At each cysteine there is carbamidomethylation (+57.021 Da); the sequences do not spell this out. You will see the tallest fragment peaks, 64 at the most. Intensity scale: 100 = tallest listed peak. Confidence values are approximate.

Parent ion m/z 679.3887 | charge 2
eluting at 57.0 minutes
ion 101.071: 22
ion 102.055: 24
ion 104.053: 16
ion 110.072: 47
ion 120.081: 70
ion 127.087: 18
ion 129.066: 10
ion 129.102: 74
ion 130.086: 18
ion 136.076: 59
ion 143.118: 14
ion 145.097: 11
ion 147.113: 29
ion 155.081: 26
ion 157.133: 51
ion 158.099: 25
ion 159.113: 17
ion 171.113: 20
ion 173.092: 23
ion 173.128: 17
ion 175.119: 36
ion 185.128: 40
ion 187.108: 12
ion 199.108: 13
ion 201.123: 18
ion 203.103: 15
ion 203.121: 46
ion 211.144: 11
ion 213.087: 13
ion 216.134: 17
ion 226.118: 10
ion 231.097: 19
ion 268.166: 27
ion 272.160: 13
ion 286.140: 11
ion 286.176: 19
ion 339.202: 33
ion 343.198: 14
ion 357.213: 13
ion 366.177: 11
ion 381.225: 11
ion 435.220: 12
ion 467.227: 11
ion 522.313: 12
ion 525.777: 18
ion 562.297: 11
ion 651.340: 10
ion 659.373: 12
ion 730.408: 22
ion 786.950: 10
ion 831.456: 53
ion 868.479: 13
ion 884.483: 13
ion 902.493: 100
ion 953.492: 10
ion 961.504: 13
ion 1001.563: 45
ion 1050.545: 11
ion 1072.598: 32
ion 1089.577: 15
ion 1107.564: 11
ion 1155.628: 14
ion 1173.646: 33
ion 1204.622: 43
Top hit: AITAVATAEELLR
How sure: firm, 99%
Modifications: none
Chemical formula: C59H104N16O20
Precursor mass error: +1.2 ppm
Explained intensity: 39%
Cleavages seen: 8 of 12
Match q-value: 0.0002
Order not fixed by the main ion series: A1-I2, E9-L12
Ion assignments: 102.06 -> E immonium | 157.13 -> a2 | 175.12 -> y1 | 185.13 -> b2 | 268.17 -> b3-18 | 272.16 -> int. TAV | 286.18 -> b3 | 339.20 -> b4-18 | 343.20 -> int. TAVA | 357.21 -> b4 | 659.37 -> y5 | 730.41 -> y6 | 831.46 -> y7 | 884.48 -> y8-18 | 902.49 -> y8 | 1001.56 -> y9 | 1072.60 -> y10 | 1155.63 -> y11-18 | 1173.65 -> y11

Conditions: Digestion enzyme: trypsin. Analysis was carried out on Q Exactive HF-X.